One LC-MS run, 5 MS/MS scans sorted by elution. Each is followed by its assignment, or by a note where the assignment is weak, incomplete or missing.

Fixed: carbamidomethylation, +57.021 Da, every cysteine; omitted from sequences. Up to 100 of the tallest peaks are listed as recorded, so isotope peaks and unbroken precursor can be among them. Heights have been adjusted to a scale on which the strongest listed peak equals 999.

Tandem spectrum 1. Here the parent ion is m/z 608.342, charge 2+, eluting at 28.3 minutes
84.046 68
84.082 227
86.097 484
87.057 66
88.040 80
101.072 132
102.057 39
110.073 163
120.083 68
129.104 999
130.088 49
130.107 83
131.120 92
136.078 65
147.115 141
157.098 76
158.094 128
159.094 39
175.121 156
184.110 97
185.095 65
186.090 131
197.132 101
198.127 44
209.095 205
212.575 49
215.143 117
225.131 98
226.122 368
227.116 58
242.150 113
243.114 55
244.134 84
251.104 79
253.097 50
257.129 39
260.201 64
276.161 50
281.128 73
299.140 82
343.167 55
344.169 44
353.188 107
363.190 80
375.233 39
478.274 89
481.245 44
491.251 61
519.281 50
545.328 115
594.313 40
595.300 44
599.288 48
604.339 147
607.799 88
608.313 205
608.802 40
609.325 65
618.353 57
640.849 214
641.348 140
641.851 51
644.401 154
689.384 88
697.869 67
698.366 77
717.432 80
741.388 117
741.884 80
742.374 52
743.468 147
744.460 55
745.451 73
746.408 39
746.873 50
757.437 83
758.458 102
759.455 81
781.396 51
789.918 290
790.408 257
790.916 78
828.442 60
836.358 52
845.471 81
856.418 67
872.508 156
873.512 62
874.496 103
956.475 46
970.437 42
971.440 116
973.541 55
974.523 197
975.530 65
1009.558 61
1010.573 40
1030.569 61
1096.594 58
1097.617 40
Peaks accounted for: {"147.115": "y1", "260.201": "y2", "375.233": "y3", "519.281": "y5", "618.353": "y6", "689.384": "y7", "974.523": "y10", "242.150": "b2", "956.475": "b10", "129.104": "y1-H2O", "130.088": "y1-NH3", "84.046": "imm(Q-NH3)", "84.082": "imm(K-NH3)", "86.097": "imm(L/I)", "88.040": "imm(D)", "101.072": "imm(Q)", "130.107": "y1-H2O isotope", "975.530": "y10 isotope"}
Potential peptides:
* LQGDLAVSGDIK [favoured, 80%]

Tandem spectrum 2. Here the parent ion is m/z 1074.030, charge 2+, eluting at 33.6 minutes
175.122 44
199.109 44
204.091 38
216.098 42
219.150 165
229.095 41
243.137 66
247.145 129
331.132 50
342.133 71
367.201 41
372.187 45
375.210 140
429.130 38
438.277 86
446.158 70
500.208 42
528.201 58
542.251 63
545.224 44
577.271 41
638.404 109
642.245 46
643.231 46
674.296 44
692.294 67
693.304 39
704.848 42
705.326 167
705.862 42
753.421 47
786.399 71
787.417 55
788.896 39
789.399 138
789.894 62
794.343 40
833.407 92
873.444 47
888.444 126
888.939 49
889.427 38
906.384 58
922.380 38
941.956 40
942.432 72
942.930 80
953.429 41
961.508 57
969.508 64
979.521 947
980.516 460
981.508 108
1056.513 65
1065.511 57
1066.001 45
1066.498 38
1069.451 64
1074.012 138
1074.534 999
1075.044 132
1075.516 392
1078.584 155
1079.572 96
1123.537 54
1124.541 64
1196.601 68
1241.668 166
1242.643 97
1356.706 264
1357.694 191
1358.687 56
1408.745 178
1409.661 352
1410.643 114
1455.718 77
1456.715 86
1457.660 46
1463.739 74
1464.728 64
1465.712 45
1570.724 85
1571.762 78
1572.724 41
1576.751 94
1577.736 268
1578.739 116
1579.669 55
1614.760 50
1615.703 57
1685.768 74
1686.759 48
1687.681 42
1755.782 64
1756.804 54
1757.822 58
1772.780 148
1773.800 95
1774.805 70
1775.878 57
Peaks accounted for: -
Potential peptides: unassigned

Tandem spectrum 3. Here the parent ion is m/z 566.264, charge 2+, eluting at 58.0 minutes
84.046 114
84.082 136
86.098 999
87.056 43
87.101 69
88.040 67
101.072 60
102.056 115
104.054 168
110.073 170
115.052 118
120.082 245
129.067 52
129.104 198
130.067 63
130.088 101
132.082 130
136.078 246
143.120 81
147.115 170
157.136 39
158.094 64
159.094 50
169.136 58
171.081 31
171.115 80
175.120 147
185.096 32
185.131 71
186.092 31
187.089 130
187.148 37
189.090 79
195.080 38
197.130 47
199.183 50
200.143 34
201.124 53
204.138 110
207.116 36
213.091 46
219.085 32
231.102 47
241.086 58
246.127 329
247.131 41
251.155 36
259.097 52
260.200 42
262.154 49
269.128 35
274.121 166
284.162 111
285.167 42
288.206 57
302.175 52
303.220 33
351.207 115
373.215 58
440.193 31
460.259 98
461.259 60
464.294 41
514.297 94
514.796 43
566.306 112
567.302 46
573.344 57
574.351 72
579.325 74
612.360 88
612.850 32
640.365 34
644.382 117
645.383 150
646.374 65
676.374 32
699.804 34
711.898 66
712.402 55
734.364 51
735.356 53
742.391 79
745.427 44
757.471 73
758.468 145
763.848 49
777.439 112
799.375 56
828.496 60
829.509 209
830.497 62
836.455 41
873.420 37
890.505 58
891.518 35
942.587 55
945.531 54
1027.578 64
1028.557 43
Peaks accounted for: {"147.115": "y1", "204.138": "y2", "351.207": "y3", "464.294": "y4", "579.325": "y5", "742.391": "y6", "873.420": "y7", "259.097": "b2", "129.104": "y1-H2O", "130.088": "y1-NH3", "241.086": "b2-H2O", "102.056": "a1", "231.102": "a2", "84.046": "imm(E-H2O)", "84.082": "imm(K-NH3)", "86.098": "imm(L/I)", "88.040": "imm(D)", "104.054": "imm(M)", "120.082": "imm(F)", "136.078": "imm(Y)", "87.101": "imm(L/I) isotope"}
Potential peptides:
* EEMYDIFGK [secure, 98%]

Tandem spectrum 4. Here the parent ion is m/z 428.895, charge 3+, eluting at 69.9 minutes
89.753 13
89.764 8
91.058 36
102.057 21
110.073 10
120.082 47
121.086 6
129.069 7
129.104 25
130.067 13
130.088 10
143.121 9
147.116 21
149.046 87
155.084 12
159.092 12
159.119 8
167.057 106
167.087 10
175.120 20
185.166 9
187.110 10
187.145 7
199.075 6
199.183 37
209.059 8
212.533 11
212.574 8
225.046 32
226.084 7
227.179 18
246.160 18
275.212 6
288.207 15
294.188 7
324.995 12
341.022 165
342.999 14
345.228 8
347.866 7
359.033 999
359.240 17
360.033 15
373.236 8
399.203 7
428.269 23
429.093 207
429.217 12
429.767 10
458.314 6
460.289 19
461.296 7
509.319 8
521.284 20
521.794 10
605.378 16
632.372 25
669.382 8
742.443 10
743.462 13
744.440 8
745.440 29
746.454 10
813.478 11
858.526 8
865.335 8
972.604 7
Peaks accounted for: {"175.120": "y1", "345.228": "y3", "458.314": "y4", "605.378": "y5", "742.443": "y6", "813.478": "y7", "521.284": "y9 2+", "226.084": "b2-H2O", "102.057": "a1", "110.073": "imm(H)", "120.082": "imm(F)", "121.086": "imm(F) isotope"}
Potential peptides:
* ENPMAHFLLGR [uncertain, 55%]

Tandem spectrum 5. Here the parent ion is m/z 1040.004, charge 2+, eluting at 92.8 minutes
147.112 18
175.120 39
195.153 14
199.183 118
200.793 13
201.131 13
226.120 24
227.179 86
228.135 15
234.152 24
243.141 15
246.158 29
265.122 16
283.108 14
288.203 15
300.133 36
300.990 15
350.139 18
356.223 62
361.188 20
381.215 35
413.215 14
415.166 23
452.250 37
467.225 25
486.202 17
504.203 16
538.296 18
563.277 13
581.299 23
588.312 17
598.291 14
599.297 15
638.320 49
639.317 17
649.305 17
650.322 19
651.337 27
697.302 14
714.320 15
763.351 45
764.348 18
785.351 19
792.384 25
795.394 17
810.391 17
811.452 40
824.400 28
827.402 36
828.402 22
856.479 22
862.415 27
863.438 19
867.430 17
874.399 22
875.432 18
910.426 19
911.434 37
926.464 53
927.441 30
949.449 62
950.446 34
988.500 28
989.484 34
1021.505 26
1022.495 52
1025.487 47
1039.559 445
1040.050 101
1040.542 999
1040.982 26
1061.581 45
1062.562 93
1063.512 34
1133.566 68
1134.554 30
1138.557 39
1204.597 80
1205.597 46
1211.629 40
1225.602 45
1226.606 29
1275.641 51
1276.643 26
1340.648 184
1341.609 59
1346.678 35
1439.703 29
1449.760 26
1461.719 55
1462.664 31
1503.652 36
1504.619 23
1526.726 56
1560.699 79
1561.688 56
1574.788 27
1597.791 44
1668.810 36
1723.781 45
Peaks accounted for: {"175.120": "y1", "763.351": "y6", "862.415": "y7", "949.449": "y8", "1133.566": "y10", "1204.597": "y11", "1275.641": "y12", "638.320": "y12 2+", "1346.678": "y13", "1461.719": "y14", "1574.788": "y15", "504.203": "b5", "874.399": "b9", "785.351": "b8-H2O", "764.348": "y6 isotope", "950.446": "y8 isotope", "1205.597": "y11 isotope", "1276.643": "y12 isotope"}
Potential peptides:
* ESSEALDAAAALSVAECVER selected as M+1 [secure, 99%]

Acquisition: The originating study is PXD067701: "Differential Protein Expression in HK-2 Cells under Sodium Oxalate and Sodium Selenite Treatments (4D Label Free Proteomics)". Species sampled: Homo sapiens. Human proximal tubular HK-2 cells were exposed to sodium oxalate (with sodium selenite also studied) to investigate oxalate-induced injury and ferroptosis by label-free proteomics. These runs hold untreated HK-2 cells and sodium oxalate-treated cells, three replicates each. Proteins were cut into peptides with trypsin. Measured on Q Exactive (HCD).